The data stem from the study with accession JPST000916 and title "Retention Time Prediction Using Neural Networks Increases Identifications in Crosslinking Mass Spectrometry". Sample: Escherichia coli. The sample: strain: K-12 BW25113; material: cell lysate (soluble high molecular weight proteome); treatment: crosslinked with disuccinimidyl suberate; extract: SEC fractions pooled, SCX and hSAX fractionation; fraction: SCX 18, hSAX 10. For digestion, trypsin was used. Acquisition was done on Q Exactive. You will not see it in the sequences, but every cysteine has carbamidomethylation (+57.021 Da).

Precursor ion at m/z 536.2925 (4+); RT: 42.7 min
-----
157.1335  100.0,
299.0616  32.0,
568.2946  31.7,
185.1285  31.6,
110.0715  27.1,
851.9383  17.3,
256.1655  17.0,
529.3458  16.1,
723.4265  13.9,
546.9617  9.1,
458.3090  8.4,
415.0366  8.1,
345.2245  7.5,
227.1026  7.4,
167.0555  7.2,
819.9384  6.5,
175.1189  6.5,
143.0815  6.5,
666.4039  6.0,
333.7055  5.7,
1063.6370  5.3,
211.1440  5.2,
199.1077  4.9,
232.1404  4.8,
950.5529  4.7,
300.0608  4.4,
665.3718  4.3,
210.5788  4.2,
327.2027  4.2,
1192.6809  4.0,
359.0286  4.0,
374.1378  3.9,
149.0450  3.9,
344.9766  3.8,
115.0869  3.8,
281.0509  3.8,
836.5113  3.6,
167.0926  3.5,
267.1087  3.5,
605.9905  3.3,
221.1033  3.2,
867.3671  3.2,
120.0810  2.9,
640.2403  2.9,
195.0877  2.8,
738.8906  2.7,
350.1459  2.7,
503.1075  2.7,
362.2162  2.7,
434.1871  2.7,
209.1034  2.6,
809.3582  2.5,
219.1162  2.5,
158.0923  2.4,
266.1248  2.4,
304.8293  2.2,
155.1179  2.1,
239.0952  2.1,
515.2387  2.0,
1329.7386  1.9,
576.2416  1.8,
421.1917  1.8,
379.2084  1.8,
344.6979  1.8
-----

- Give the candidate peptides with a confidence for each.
  AIAAIPEM[Oxidation]HELNIGHAIIGR (prob. 99%)

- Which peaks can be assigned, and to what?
  - imm(H), 110.0715
- AA-CO internal, 115.0869
- AA internal, 143.0815
- a2, 157.1335
- y1-NH3, 158.0923
- GH-CO internal, 167.0926
- y1, 175.1189
- b2, 185.1285
- GH internal, 195.0877
- PE-CO internal, 199.1077
- HA internal, 209.1034
- IP internal, 211.1440
- PE internal, 227.1026
- y2, 232.1404
- b3, 256.1655
- GHA internal, 266.1248
- HE internal, 267.1087
- b4, 327.2027
- y6 2+, 333.7055
- y3, 345.2245
- y7 2+, 362.2162
- PEM[Oxidation] internal, 374.1378
- IGHA internal, 379.2084
- y4, 458.3090
- y5, 529.3458
- y15 3+, 568.2946
- y16 3+, 605.9905
- PEM[Oxidation]HE internal, 640.2403
- y12 2+, 665.3718
- y6, 666.4039
- y7, 723.4265
- y15-CH4SO 2+, 819.9384
- y8, 836.5113
- y15 2+, 851.9383
- y9, 950.5529
- y10, 1063.6370
- y11, 1192.6809
- y12, 1329.7386